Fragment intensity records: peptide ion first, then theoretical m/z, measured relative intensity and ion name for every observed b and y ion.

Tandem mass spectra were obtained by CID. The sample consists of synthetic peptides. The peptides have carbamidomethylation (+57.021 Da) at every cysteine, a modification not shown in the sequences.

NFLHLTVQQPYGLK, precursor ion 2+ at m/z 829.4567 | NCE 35
260.197(14) y2
262.119(33) b2
317.218(46) y3
375.203(117) b3
413.235(5) b7++
480.282(33) y4
512.262(255) b4
517.287(3) y9++
541.293(13) b9++
577.334(455) y5
589.819(6) b10++
625.346(431) b5
642.359(721) y11++
671.351(18) b11++
698.901(317) y12++
699.862(74) b12++
705.393(132) y6
726.393(171) b6
756.404(53) b13++
772.435(105) y13++
833.452(23) y7
932.520(302) y8
953.520(191) b8
1033.568(999) y9
1081.579(283) b9
1146.652(636) y10
1178.632(9) b10
1283.711(346) y11
1341.695(56) b11
1396.795(42) y12
1398.716(31) b12
1511.801(92) b13

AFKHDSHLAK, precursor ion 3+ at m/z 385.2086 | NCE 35
147.113(83) y1
166.121(3) y3++
174.108(7) b3++
218.150(19) y2
219.113(221) b2
234.650(155) y4++
278.166(222) y5++
300.150(59) b5++
331.234(69) y3
347.208(54) b3
404.209(142) y7++
412.196(71) b7++
468.257(999) y8++
468.293(999) y4
484.267(56) b4
504.257(234) b9++
555.325(35) y5
599.294(109) b5
670.352(22) y6
686.326(7) b6
807.411(26) y7
823.385(2) b7
936.469(2) b8

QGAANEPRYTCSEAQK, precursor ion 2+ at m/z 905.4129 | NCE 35
257.124(17) b3
275.171(27) y2
328.162(47) b4
346.208(137) y3
442.204(12) b5
475.251(14) y4
562.283(62) y5
571.247(62) b6
620.293(408) y10++
668.291(16) b12++
668.300(16) b7
684.814(27) y11++
722.314(59) y6
732.812(158) b13++
741.836(132) y12++
768.331(152) b14++
777.354(118) y13++
812.873(120) y14++
823.361(614) y7
824.401(130) b8
832.360(630) b15++
841.384(433) y15++
986.425(129) y8
987.464(41) b9
1088.512(90) b10
1142.526(7) y9
1239.579(999) y10
1248.543(34) b11
1335.575(54) b12
1368.621(71) y11
1464.617(313) b13
1482.664(80) y12
1535.654(206) b14
1553.701(36) y13
1624.738(4) y14
1663.713(33) b15
1681.760(20) y15

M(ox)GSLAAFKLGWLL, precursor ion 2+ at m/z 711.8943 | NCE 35
205.064(32) b2
245.186(156) y2
292.096(91) b3
365.237(2) y6++
405.180(77) b4
431.265(84) y3
438.771(12) y7++
468.255(9) b9++
474.289(6) y8++
476.217(278) b5
488.287(32) y4
496.765(5) b10++
547.254(303) b6
566.350(9) y10++
589.805(209) b11++
601.371(158) y5
609.866(35) y11++
646.347(923) b12++
694.323(621) b7
729.466(489) y6
822.418(167) b8
876.534(861) y7
935.502(229) b9
947.571(999) y8
992.523(218) b10
1018.608(618) y9
1131.693(250) y10
1178.603(547) b11
1218.724(37) y11
1275.746(10) y12
1291.687(16) b12

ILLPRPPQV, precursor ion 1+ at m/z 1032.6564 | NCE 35
340.259(21) b3
343.198(93) y3
437.312(8) b4
440.250(999) y4
593.413(757) b5
596.352(13) y5
690.466(22) b6
693.404(315) y6
787.519(10) b7
806.488(76) y7
915.577(288) b8
919.572(23) y8

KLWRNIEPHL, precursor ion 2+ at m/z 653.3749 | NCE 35
242.186(8) b2
269.161(75) y2
366.214(368) y3
406.250(8) b6++
428.266(5) b3
439.746(1) y7++
470.772(11) b7++
495.256(16) y4
519.298(47) b8++
532.785(78) y8++
584.367(28) b4
587.828(922) b9++
589.327(157) y9++
608.340(26) y5
698.410(15) b5
722.383(22) y6
811.494(74) b6
878.484(33) y7
940.536(999) b7
1037.589(39) b8
1064.564(51) y8
1177.648(30) y9

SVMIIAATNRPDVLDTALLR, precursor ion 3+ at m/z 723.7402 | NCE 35
236.666(2) y4++
287.190(2) y5++
288.203(25) y2
318.148(101) b3
401.245(39) y7++
401.287(39) y3
431.232(227) b4
450.779(16) y8++
472.324(60) y4
508.293(7) y9++
529.295(187) b10++
544.316(174) b5
556.819(113) y10++
573.372(97) y5
577.821(33) b11++
615.353(186) b6
634.870(218) y11++
635.335(218) b12++
684.869(92) b13++
686.391(339) b7
688.399(193) y6
691.891(558) y12++
741.411(66) b14++
742.415(533) y13++
777.934(703) y14++
787.438(120) b8
798.924(48) b15++
801.483(77) y7
813.452(961) y15++
849.448(97) b16++
869.994(999) y16++
900.551(33) y8
901.481(46) b9
926.536(381) y17++
941.509(43) b18++
998.051(21) b19++
1015.578(30) y9
1041.591(15) y19++
1057.582(43) b10
1112.631(167) y10
1154.635(5) b11
1268.732(5) y11
1269.662(3) b12
1368.730(7) b13
1738.981(1) y16

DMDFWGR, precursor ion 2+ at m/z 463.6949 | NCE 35
175.119(30) y1
232.140(117) y2
247.075(274) b2
283.148(10) y4++
362.102(238) b3
406.181(102) y6++
418.220(341) y3
509.170(121) b4
565.288(269) y4
680.315(999) y5
695.249(73) b5
752.271(23) b6
811.356(2) y6

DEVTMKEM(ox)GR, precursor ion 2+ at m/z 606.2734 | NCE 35
175.119(11) y1
232.140(37) y2
245.077(412) b2
318.660(62) y5++
344.145(173) b3
352.668(11) b6++
379.176(177) y3
384.181(53) y6++
417.189(17) b7++
434.704(542) y7++
445.193(268) b4
484.239(769) y8++
508.218(571) y4
519.218(4) b9++
548.760(999) y9++
576.233(110) b5
636.313(575) y5
704.328(39) b6
767.354(453) y6
833.371(155) b7
868.402(715) y7
967.470(114) y8
980.406(21) b8
1037.428(26) b9

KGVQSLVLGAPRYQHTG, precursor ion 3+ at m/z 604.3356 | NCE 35
177.087(25) y2
186.124(16) b2
285.192(21) b3
303.138(1) y5++
307.187(7) b6++
314.146(36) y3
356.721(11) b7++
381.188(2) y6++
413.251(33) b4
413.263(33) b8++
429.714(51) y7++
441.774(30) b9++
442.204(36) y4
465.233(26) y8++
477.293(14) b10++
493.744(37) y9++
500.283(34) b5
550.286(68) y10++
599.820(11) y11++
613.367(45) b6
656.362(30) y12++
685.401(56) b13++
699.878(88) y13++
712.435(182) b7
749.430(999) b14++
761.369(9) y6
763.907(73) y14++
813.442(71) y15++
817.960(921) b15++
825.519(83) b8
841.952(364) y16++
858.422(180) y7
868.484(10) b16++
882.541(80) b9
929.459(28) y8
953.578(57) b10
986.480(129) y9
1050.631(3) b11
1099.564(48) y10
1198.633(16) y11
1311.717(3) y12
1369.795(17) b13
1398.749(3) y13
1497.854(1) b14

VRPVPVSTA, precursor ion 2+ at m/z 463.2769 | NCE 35
191.103(289) y2
226.653(3) b4++
256.177(209) b2
275.179(39) b5++
278.135(267) y3
324.713(80) b6++
353.230(9) b3
368.229(69) b7++
377.203(11) y4
413.743(9) y8++
418.753(999) b8++
452.298(851) b4
474.256(704) y5
549.351(18) b5
573.324(1) y6
648.419(993) b6
670.377(283) y7
735.451(648) b7
836.499(34) b8

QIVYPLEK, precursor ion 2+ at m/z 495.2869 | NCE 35
147.113(48) y1
242.150(52) b2
276.155(26) y2
325.181(13) y5++
341.218(12) b3
389.239(196) y3
431.258(42) y7++
486.292(999) y4
504.282(44) b4
601.334(232) b5
649.356(31) y5
714.419(95) b6
748.424(23) y6
843.461(170) b7
861.508(86) y7

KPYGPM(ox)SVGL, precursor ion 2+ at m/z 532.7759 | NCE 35
189.123(346) y2
226.155(179) b2
272.150(2) b5++
288.192(43) y3
345.668(12) b6++
375.224(70) y4
389.184(195) b7++
389.218(195) b3
438.718(162) b8++
446.240(55) b4
467.229(180) b9++
522.259(3) y5
543.293(4) b5
619.312(47) y6
676.333(98) y7
690.328(215) b6
777.360(154) b7
839.397(231) y8
876.428(999) b8
933.450(205) b9
936.450(11) y9

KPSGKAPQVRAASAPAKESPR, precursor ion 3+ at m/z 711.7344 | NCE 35
226.155(53) b2
244.627(1) y4++
272.172(11) y2
285.174(1) b6++
308.674(4) y5++
313.187(4) b3
344.193(10) y6++
359.204(93) y3
370.208(33) b4
392.719(32) y7++
428.238(5) y8++
447.264(1) b9++
471.754(3) y9++
488.246(15) y4
498.303(28) b5
507.272(5) y10++
525.314(19) b10++
542.791(3) y11++
560.833(7) b11++
569.341(25) b6
596.352(24) b12++
616.341(14) y5
620.841(22) y12++
666.393(30) b7
670.376(75) y13++
675.386(52) b14++
687.378(19) y6
734.405(8) y14++
759.431(20) b16++
782.931(539) y15++
784.431(166) y7
794.452(1) b8
818.450(494) y16++
823.478(46) b17++
855.468(19) y8
882.497(147) y17++
888.000(146) b18++
893.520(9) b9
911.008(319) y18++
931.516(15) b19++
942.500(36) y9
954.524(999) y19++
980.042(23) b20++
1003.051(997) y20++
1013.537(19) y10
1049.621(1) b10
1084.575(38) y11
1120.659(1) b11
1191.696(2) b12
1240.676(1) y12
1278.728(2) b13
1339.744(1) y13
1349.765(5) b14
1517.855(2) b16
1564.855(1) y15